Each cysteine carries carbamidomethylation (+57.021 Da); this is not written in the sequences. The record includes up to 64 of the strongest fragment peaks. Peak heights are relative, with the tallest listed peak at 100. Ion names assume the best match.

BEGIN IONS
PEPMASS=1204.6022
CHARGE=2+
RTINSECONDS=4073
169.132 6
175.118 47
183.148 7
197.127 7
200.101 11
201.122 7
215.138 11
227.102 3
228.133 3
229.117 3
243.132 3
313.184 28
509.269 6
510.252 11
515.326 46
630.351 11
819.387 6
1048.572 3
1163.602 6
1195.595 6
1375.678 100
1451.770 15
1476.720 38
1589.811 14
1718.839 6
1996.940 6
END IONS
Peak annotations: y13 1375.678; y1 175.118; y5 515.326; y14 1476.720; b3 313.184; y15 1589.811; int(LT) 215.138; b2 200.101; y6 630.351; b5-17 510.252; int(DL-28) 201.122; int(LT-18) 197.127; y18 1996.940; y11 1163.602; y16 1718.839; b5-18 509.269; precursor-18^2 1195.595; b7 819.387; int(EL) 243.132; y10 1048.572; int(DL) 229.117; int(GAV) 228.133
Proposed peptide: QAIVDYELTPDDLFSAN(deam)GAVIR
Match probability: 0.99
Not ruled out: -
PTMs: deamidation on N17
Calculated monoisotopic mass: 2407.1907 Da
Mass error: -0.4 ppm
Matched intensity: 93%
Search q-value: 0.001
Observed mass: 2407.190 Da

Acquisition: The protease here was trypsin. Recorded on Q Exactive.